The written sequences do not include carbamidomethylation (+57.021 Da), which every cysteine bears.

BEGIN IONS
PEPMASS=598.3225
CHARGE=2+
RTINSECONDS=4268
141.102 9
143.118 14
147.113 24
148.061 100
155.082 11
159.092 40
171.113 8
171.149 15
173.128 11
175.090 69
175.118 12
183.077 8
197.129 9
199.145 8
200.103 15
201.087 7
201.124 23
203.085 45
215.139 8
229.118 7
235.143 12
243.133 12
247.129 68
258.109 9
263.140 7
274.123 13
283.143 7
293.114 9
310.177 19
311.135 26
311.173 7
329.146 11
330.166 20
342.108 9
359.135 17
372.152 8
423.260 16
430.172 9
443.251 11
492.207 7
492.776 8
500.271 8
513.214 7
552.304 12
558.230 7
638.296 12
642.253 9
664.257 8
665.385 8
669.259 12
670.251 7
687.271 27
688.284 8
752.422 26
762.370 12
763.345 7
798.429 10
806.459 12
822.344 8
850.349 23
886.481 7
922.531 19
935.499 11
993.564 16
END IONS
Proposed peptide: MAAGISLELYK
Assignment confidence: 99%
Close rivals: none found
PTMs: none | Precursor mass error: -1.2 ppm | Share of listed intensity explained: 31% | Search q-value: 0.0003 | Protein match: Carboxypeptidase (SCPEP1, F7ACF3) | Protein positions: 168-178 | Species: Equus caballus | Neutral mass: 1194.630 Da
Peak assignments: y1 at 147.11 | a2 at 175.09 | internal-AAG at 200.10 | b2 at 203.09 | b3 at 274.12 | y2 at 310.18 | internal-SLE at 330.17 | y3 at 423.26 | internal-ISLE at 443.25 | y4 at 552.30 | y5 at 665.39 | y6 at 752.42 | y8 at 922.53 | y9 at 993.56

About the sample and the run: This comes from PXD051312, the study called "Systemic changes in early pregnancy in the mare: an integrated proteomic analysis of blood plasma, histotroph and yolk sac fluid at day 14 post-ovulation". Derived from Equus caballus. Peptides were generated by digestion with trypsin. Spectra were acquired by HCD fragmentation.